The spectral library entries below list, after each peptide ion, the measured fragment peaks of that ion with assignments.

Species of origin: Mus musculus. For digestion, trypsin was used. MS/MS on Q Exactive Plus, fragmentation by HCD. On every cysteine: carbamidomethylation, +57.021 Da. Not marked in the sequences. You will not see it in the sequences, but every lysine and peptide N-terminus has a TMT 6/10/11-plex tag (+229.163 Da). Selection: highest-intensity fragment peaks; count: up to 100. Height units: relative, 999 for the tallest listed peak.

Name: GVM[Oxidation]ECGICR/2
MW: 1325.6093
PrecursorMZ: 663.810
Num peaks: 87
110.071 50
112.051 11
112.087 20 R-NH3 immonium
116.071 11
133.043 43 C(cam) immonium
136.076 14
143.118 10
158.092 44 y1-NH3
173.150 15
175.086 16
175.118 156 y1
176.160 13
186.087 10
186.153 14
188.159 24
203.059 21
209.103 11
229.130 13
230.169 164 whole tag
244.108 10
246.155 46
248.180 47
259.196 16 a1
272.103 14
272.170 23
287.191 68 b1
292.194 11
301.097 12
307.115 13
318.122 85 y2-NH3
323.017 29
331.172 10
334.183 14
335.147 16 y2
350.194 15
358.264 236 a2
362.694 15
380.036 16
386.259 62 b2
407.216 10
408.217 23
415.142 10
439.188 13
457.183 14
469.296 29 b3-CH4SO
472.167 35
473.169 58
505.253 24 y4
553.274 11
559.263 11
560.277 71
570.344 13
573.298 22
586.306 31
588.792 54
598.338 41 b4-CH4SO
600.392 17
610.788 18
623.302 10
631.810 999 parent-CH4SO++
632.357 16
634.243 17
642.653 15
656.297 45
659.345 32
688.306 11
719.293 13
730.370 10
745.325 13
758.369 20 b5-CH4SO
776.311 14 y6-H2O
777.304 12 y6-NH3
794.322 19 y6
815.388 76 b6-CH4SO
820.305 14
877.362 35 y7-CH4SO
879.385 19 b6
900.475 24
928.474 32 b7-CH4SO
976.424 11 y8-CH4SO
1033.448 28
1087.458 13
1088.473 15
1090.473 17
1104.487 48
1105.488 98
1107.496 96
Match probability: 0.99

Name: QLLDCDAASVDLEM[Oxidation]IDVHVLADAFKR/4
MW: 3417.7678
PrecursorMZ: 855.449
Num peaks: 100
110.071 225 H immonium
133.043 128 C(cam) immonium
133.060 79
159.076 132 AS internal
159.112 228 SV-CO internal
175.118 240 y1
185.055 121
187.071 56 DA internal
187.107 171 SV internal
201.123 231 LD-CO internal
209.139 119 VH-CO internal
212.102 95
215.102 77 VD internal
229.117 299 LD internal
230.169 172 whole tag
233.131 49
237.134 198 VH internal
240.133 46
243.133 90 LE internal
259.074 67 EM[Oxidation]-H2O internal
276.064 473 DC internal
277.084 80 EM[Oxidation] internal
292.701 157
300.081 225
302.133 288 SVD internal
312.154 58
330.232 67 a1
336.201 66 VHV internal
347.100 139 CDA internal
350.214 224 HVL internal
352.160 120 DVH internal
358.160 106 DLE internal
358.227 422 b1
373.170 78 ASVD internal
375.743 360 y4++
376.152 86 M[Oxidation]ID internal
384.724 51
390.169 50 LEM[Oxidation] internal
391.090 309 DCD internal
430.229 76
441.197 51
442.238 70
443.315 47 a2
451.228 57 DVHV internal
462.127 55 DCDA internal
471.311 791 b2
487.187 52
487.742 267
504.174 53 LDCD internal
505.199 78
523.261 278
525.317 113 y7++
558.780 75
565.995 50
574.851 150 y8++
584.395 999 b3
587.327 70 y13+++
593.290 62
602.294 64
603.003 56
624.671 49
643.380 480 y9++
692.914 610 y10++
699.421 946 b4
750.424 357 y11++
750.479 398 y4
750.929 391 y11++ M+1
768.442 47
806.968 270 y12++
848.485 277 y5-NH3
859.451 132 b5
865.508 112 y5
880.485 171 y13++
904.004 95
913.007 235 y14-CH4SO++
936.545 149 y6
945.007 149 y14++
969.550 157 y15-CH4SO++
974.477 816 b6
1001.547 109 y15++
1027.062 215 y16-CH4SO++
1027.564 309 y16-CH4SO++ M+1
1032.600 57 y7-NH3
1045.516 378 b7
1049.625 354 y7
1059.062 144 y16++
1077.099 78
1109.094 53
1116.550 294 b8
1120.112 66 y18-CH4SO++
1120.610 112 y18-CH4SO++ M+1
1148.692 184 y8
1152.112 59 y18++
1156.131 46
1185.573 315 b19++
1203.583 124 b9
1285.759 164 y9
1384.821 51 y10
1417.678 99 b11
1500.843 64
Match probability: 0.99

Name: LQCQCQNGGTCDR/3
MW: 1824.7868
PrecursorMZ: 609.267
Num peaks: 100
101.071 127 Q immonium
103.055 36
110.072 55
112.087 38 R-NH3 immonium
115.087 42
116.017 136
116.071 35
119.049 28
120.081 999
133.043 402 C(cam) immonium
136.076 369
146.096 31
158.092 81 y1-NH3
159.092 112
167.081 63
167.994 169
175.119 265 y1
178.065 47
183.149 44
185.092 43
194.093 28
195.076 48
198.087 51
201.098 29
212.103 162
213.087 60
216.080 48
219.149 95
221.092 57
221.128 125
222.162 32
230.170 196 whole tag
235.144 59
244.673 62
247.144 52
248.181 119
249.123 66
259.086 71
270.671 75
273.212 37
276.112 27 y4++
278.113 50
289.096 62
294.181 60
301.207 103
315.177 35
316.107 59
316.175 130
333.134 70 y6++
343.253 30 b1
351.112 27
358.181 29
358.228 427
371.123 47
372.134 44
373.129 102
376.275 32
390.155 395 y7++
407.725 47
421.723 197
430.728 94
443.318 281 a2
471.313 897 b2
472.747 37
481.259 82
488.339 119
493.186 42
521.246 47
529.828 54
535.208 38
536.192 66
540.335 153
543.826 60
553.219 636
557.142 72
586.372 29
603.349 158 a3
628.880 75
630.340 27
631.343 483 b3
648.370 69
652.286 335
687.387 31
696.413 29
696.911 44
720.205 150
731.407 49 a4
759.401 226 b4
799.352 171
816.419 51
819.272 131
829.901 45
832.454 51
842.438 218
860.448 176
900.401 68
966.339 45
979.521 28
1007.516 55
1067.383 30 y9
Match probability: 0.95

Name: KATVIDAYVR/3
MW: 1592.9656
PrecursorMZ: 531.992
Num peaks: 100
110.071 146
112.087 48 R-NH3 immonium
115.087 42
116.071 84
136.075 436 Y immonium
142.097 57
157.108 35 y1-H2O
157.133 50
158.092 165 y1-NH3
169.096 33
173.149 63
175.118 693 y1
175.156 43
176.159 64
186.152 47
188.159 61
230.169 800 whole tag
235.107 57 AY internal
235.144 44
247.196 51
248.180 167
257.160 115 y2-NH3
274.186 34 y2
280.219 192
294.216 176 b1++
315.738 102
327.714 46
329.735 134 b2++
329.754 39
341.713 35
343.750 48
358.245 78
361.212 35
366.261 154
367.228 67
376.274 220
379.758 35
380.259 304 b3++
384.256 56
398.255 54
403.260 73
406.768 34
413.798 39
415.795 216
418.250 33
419.251 48
419.775 50
420.222 41 y3-NH3
427.795 67
429.298 52
429.793 239 b4++
446.762 89
450.833 33
455.266 50
455.767 606
464.047 56
464.298 75
472.338 37
475.343 42
486.334 100 b5++
504.304 128
504.340 42
505.317 34
507.854 37
508.286 630 y4
518.814 39
525.990 50 parent-H2O+++
543.347 98
543.848 999 b6++
565.368 35
578.867 37
579.366 444 b7++
587.381 85
604.388 35
623.312 101 y5
646.901 56
657.430 42
660.898 92 b8++
665.389 42
682.905 49
710.419 32
718.424 169
718.924 323
719.425 327
719.928 334
736.397 100 y6
787.488 35
835.464 65 y7
858.572 32 b4
910.527 75
929.560 35
930.564 36
931.569 41
936.513 55 y8
1007.545 93 y9
1277.712 33
1279.710 41
1281.720 45
1283.737 42
1285.730 36
Match probability: 0.99

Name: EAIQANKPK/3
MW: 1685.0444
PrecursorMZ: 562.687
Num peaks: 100
101.071 15 Q immonium
110.071 42
136.075 69
140.711 15
155.125 11
156.123 36
157.133 46
159.133 41
173.149 51
175.118 48
175.156 17
176.159 66
186.087 12
186.153 17
188.159 86
201.087 17
229.166 37
230.169 999 whole tag
246.155 31
247.195 10
248.180 118
272.123 11
275.133 14
299.191 15
302.210 99
302.238 30
313.242 35
315.202 17
316.201 15
331.216 93 a1
359.211 232 b1
376.274 128 y1
402.253 67 a2
415.796 45 y3++
430.248 242 b2
433.296 42
455.317 31 y2-H2O
464.302 11 y4-NH3++
472.817 80 y4++
473.327 618 y2
508.337 49 y5++
515.337 51 a3
516.334 13
519.311 13
530.369 64
530.812 17
536.369 50
543.332 181 b3
547.684 10
556.683 32 parent-H2O+++
557.013 140 parent-NH3+++
560.279 41
566.286 11
572.365 98 y6++
593.369 99
607.367 199 b7++
628.905 84 y7++
643.400 15
656.411 14
664.425 80 y8++
664.898 40
671.392 150 b4
673.455 12
675.468 10
685.401 13
686.901 13
693.336 13
699.396 13
720.437 13
728.945 98
742.426 84 b5
755.457 15
755.953 90
764.463 285
764.963 740
770.463 15
830.584 15 y3
856.468 75 b6
858.537 11
859.539 13
873.491 58
944.623 34 y4
968.494 11
969.578 14
970.507 11
984.567 11
986.595 28
1015.659 44 y5
1055.598 31
1056.597 45
1100.685 13
1143.719 17 y6
1170.712 27
1299.756 11
1354.752 14
1369.784 37
1370.792 40
1371.794 73
1375.812 34
1377.809 15
Match probability: 0.99

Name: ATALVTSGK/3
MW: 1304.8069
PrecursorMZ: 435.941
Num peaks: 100
102.055 16
108.044 19
110.071 249
112.112 26
116.071 33
117.066 24 SG-CO internal
120.081 63
136.075 79
138.091 17
143.081 35
145.060 50 SG internal
157.125 25
159.091 21
161.091 103 TS-CO internal
171.076 55 TS-H2O internal
173.128 19 VT-CO internal
173.149 30
175.118 54
176.159 32
183.112 32 VT-H2O internal
186.153 32
188.159 52
189.086 38 TS internal
201.101 22
201.123 36 VT internal
202.105 27
210.631 30
211.639 20
219.654 21
226.662 54
229.166 29
230.169 763 whole tag
240.659 47
245.180 62
247.196 19
248.180 254
260.667 25 y3++
268.180 20
273.211 53 a1
280.172 65
293.181 50
301.206 107 b1
301.243 22
310.688 21
310.702 17
313.243 25
315.259 32
323.017 19
329.237 19
335.534 20
343.253 63
351.027 262
358.227 21
369.038 102
374.223 25
374.258 32 a2
375.209 27
375.271 11
376.274 396 y1
384.243 21 b2-H2O
386.258 18
401.269 22
402.253 267 b2
408.773 21
413.028 11
418.110 18
429.265 54
432.270 16
432.294 22
433.296 624 y2
445.295 155 a3
455.280 67 b3-H2O
463.306 27
472.288 30
473.291 999 b3
480.313 27
481.826 19
487.306 55
489.331 33
489.360 29
502.317 18 y3-H2O
519.325 22
520.327 458 y3
523.340 46
544.327 25
558.380 154 a4
573.886 40
574.386 53
575.392 54
582.143 19
582.362 30
585.350 51
586.374 917 b4
603.367 20 y4-H2O
620.397 50
621.375 336 y4
631.358 29
657.447 29 a5
685.443 146 b5
768.480 25 b6-H2O
Match probability: 0.99